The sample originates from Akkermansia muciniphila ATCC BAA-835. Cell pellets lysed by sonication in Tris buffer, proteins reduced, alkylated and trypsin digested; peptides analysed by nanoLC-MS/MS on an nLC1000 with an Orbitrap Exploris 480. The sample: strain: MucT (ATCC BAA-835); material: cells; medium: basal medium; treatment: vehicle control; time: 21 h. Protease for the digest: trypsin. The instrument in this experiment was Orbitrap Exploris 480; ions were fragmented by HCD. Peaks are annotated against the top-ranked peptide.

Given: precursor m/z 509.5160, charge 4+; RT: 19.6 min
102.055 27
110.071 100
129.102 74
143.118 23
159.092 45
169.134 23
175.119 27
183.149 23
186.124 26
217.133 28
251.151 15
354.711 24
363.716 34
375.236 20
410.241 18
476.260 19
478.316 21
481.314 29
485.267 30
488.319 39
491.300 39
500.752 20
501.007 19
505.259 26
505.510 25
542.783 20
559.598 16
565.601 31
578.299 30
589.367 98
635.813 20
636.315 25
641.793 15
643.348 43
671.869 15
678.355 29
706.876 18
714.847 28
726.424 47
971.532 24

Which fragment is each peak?
102.06: immonium E
110.07: immonium H
159.09: immonium W
175.12: y1
251.15: int IH
354.71: y6-H2O++
363.72: y6++
375.24: y3
476.26: y8-H2O++
478.32: b4
485.27: y8++
488.32: y4
505.26: precursor-NH3++++
505.51: precursor-NH3++++ 13C
542.78: y9++
565.60: y15+++
578.30: y10++
589.37: y5
635.81: y11++
636.32: y17+++
714.85: y13++
726.42: y6

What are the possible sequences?
KVIHEGTDADGWHTLTVR, 99%

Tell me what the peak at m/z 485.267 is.
The peak at m/z 485.267 is y8++: the last 8 residues (GWHTLTVR), charge 2+.